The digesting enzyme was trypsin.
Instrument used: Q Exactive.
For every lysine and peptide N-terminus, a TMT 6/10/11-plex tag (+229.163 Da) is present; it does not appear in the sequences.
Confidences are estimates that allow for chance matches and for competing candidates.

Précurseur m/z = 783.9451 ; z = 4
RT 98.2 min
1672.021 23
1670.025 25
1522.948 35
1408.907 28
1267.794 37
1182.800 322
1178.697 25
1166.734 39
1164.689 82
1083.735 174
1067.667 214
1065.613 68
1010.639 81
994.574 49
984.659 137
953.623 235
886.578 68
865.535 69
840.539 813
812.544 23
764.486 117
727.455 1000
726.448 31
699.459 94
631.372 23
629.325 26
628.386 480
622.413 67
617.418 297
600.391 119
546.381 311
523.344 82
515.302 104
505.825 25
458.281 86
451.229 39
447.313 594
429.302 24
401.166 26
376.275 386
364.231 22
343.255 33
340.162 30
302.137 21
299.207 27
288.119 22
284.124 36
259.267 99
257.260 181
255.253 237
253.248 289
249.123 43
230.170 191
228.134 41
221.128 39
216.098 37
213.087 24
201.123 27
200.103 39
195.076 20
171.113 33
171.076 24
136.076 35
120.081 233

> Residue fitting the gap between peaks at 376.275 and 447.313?
gap=71.038; residue=alanine (A); residue mass=71.037

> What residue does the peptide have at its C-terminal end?
Lysine, written K.

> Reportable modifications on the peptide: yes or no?
None to report.

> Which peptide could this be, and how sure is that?
#1 LDGLVIIGGVTSNTDAAQLAETFAVAK, probability 0.99

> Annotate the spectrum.
- imm(F), 120.081
- int(GL), 171.113
- int(AQ), 200.103
- int(VT), 201.123
- int(NT), 216.098
- int(TF-CO), 221.128
- int(IGG), 228.134
- whole tag, 230.170
- int(TF), 249.123
- int(TDA), 288.119
- b1, 343.255
- y1, 376.275
- y2-H2O, 429.302
- y2, 447.313
- b2, 458.281
- b3, 515.302
- y3, 546.381
- y4-NH3, 600.391
- y4, 617.418
- b4, 628.386
- a5, 699.459
- b5, 727.455
- y5, 764.486
- a6, 812.544
- b6, 840.539
- y6, 865.535
- b7, 953.623
- y7, 994.574
- b8, 1010.639
- y8, 1065.613
- b9, 1067.667
- b10, 1166.734
- y9, 1178.697

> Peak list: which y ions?
y1, y2, y3, y4, y5, y6, y7, y8 and y9.

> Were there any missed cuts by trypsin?
Count: 0.

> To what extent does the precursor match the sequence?
Calculated m/z: 783.9444; error: +0.9 ppm.

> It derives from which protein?
Pyrophosphate--fructose 6-phosphate 1-phosphotransferase subunit alpha (PFP-ALPHA, A0A9D4WAF6, Pisum sativum), residues 181 to 207.